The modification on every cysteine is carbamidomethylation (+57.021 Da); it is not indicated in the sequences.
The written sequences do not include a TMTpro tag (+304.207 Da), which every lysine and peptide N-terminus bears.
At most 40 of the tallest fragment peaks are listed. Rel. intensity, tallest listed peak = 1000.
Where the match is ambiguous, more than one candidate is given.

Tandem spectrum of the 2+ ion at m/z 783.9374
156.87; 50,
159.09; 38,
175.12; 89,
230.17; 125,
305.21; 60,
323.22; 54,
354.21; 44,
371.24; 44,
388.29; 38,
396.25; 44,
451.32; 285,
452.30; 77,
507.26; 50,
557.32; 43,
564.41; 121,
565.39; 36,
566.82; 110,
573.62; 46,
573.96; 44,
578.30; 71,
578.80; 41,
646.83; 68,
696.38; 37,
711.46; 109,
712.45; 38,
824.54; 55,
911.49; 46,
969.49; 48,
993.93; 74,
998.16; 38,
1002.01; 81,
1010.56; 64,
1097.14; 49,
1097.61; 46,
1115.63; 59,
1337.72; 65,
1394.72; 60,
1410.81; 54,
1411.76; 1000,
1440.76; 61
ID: FTMVQVWPVR, high
PTMs: only the fixed ones; Theoretical neutral mass: 1565.8713 Da; Bonds covered: 4 of 9; From protein: V-type proton ATPase catalytic subunit A (ATP6V1A, P38606); Organism: Homo sapiens; Neutral mass: 1565.860 Da
Peaks accounted for:
156.87; 50 = n/a,
159.09; 38 = immonium W,
175.12; 89 = y1,
230.17; 125 = n/a,
305.21; 60 = cleaved tag,
323.22; 54 = n/a,
354.21; 44 = y3-NH3,
371.24; 44 = y3,
388.29; 38 = n/a,
396.25; 44 = n/a,
451.32; 285 = n/a,
452.30; 77 = n/a,
507.26; 50 = n/a,
557.32; 43 = y4,
564.41; 121 = n/a,
565.39; 36 = n/a,
566.82; 110 = n/a,
573.62; 46 = n/a,
573.96; 44 = n/a,
578.30; 71 = n/a,
578.80; 41 = n/a,
646.83; 68 = n/a,
696.38; 37 = n/a,
711.46; 109 = n/a,
712.45; 38 = n/a,
824.54; 55 = n/a,
911.49; 46 = b5,
969.49; 48 = n/a,
993.93; 74 = n/a,
998.16; 38 = n/a,
1002.01; 81 = n/a,
1010.56; 64 = b6,
1097.14; 49 = n/a,
1097.61; 46 = n/a,
1115.63; 59 = n/a,
1337.72; 65 = n/a,
1394.72; 60 = n/a,
1410.81; 54 = n/a,
1411.76; 1000 = n/a,
1440.76; 61 = n/a

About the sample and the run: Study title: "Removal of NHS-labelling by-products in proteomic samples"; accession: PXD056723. The study's record names Homo sapiens and Bos taurus. Sample details: strain: Expi293; material: cell line tryptic peptides; treatment: Tris quench. The proteins were cleaved with trypsin. How were the spectra acquired? On Orbitrap Ascend, using HCD.